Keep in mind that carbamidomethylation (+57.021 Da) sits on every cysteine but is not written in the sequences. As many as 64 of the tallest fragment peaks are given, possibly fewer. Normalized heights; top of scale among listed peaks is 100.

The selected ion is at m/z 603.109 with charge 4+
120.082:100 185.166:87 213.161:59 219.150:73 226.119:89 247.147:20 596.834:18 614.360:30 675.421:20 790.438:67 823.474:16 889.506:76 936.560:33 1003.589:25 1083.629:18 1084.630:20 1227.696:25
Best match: VFANLRPATVLPQLVDASTLKR [60%]
Observed mass: 2408.407 Da
What each peak is: 675.421 (y6), 790.438 (y7), 889.506 (y8), 1227.696 (y11), 614.360 (y11(2+)), 247.147 (b2), 219.150 (a2), 185.166 (int VL-CO), 213.161 (int VL), 226.119 (int PQ), 120.082 (Imm-F)

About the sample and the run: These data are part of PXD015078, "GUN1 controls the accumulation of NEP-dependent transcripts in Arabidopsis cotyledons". This sample is of Arabidopsis thaliana origin. Conditions of this sample: strain: Col-0; genotype: wild type; material: seedlings (cotyledons); treatment: lincomycin; time: 6 days after sowing; extract: soluble protein fraction. Cleavage enzyme: trypsin. Spectra were acquired on Q Exactive.